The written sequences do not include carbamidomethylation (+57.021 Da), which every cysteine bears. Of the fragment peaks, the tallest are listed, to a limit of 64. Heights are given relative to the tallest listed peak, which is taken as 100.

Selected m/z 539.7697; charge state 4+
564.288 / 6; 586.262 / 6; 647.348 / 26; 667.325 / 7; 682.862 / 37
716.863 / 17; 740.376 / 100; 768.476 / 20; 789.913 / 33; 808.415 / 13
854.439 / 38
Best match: TFAEEVN[Deamidated]AAFRDSAEKELK [90%]
Molecular formula: C94H146N24O34 | Calculated monoisotopic mass: 2155.0433 Da | Precursor error: +2.9 ppm | Matched intensity: 78% | Backbone bonds with an ion: 5 of 18
Peak annotations: y11(2+) 647.348, y12(2+) +A 682.862, y13(2+) +N[Deamidated] 740.376, y14(2+) +V 789.913, y15(2+) +E 854.439

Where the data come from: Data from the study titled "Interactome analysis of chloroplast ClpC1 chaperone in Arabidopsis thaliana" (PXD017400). The sample derives from Arabidopsis thaliana. The sample: material: rosette leaf, StrepTactin affinity eluate. Digestion enzyme: trypsin. MS instrument: Q Exactive.